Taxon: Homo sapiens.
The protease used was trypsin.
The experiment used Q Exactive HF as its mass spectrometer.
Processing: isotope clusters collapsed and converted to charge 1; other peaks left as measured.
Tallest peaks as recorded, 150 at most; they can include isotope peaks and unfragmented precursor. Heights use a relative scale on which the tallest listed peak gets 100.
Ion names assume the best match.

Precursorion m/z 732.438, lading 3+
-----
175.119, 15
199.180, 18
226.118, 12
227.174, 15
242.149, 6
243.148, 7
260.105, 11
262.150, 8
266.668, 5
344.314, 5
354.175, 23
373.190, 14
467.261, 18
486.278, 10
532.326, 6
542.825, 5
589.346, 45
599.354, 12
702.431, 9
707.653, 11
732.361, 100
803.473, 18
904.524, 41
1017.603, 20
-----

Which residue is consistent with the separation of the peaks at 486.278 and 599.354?
Here the gap is 113.076, a match for leucine or isoleucine (L/I) with its residue mass of 113.084.

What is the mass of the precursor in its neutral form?
Multiplying (m/z − 1.00728) by 3 gives a neutral mass of 2194.292 Da.

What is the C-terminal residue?
R, arginine.

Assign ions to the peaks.
175.119 y1, 532.326 y4, 266.668 y4^2, 589.346 y5, 702.431 y6, 803.473 y7, 904.524 y8, 1017.603 y9, 227.174 b2, 486.278 b4, 599.354 b5, 199.180 a2, 226.118 int. PQ, 242.149 int. QL, 260.105 int. MQ, 354.175 int. PQQ, 373.190 int. IMQ, 467.261 int. IPQQ

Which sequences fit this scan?
LIMQLIPQQLLTTLGPLFR, 99%

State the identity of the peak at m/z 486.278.
It is b4 at m/z 486.278: the first 4 residues (LIMQ), charge 1+.

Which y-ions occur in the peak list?
y1, y4, y5, y6, y7, y8 and y9.

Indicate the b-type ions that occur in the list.
b2, b4 and b5.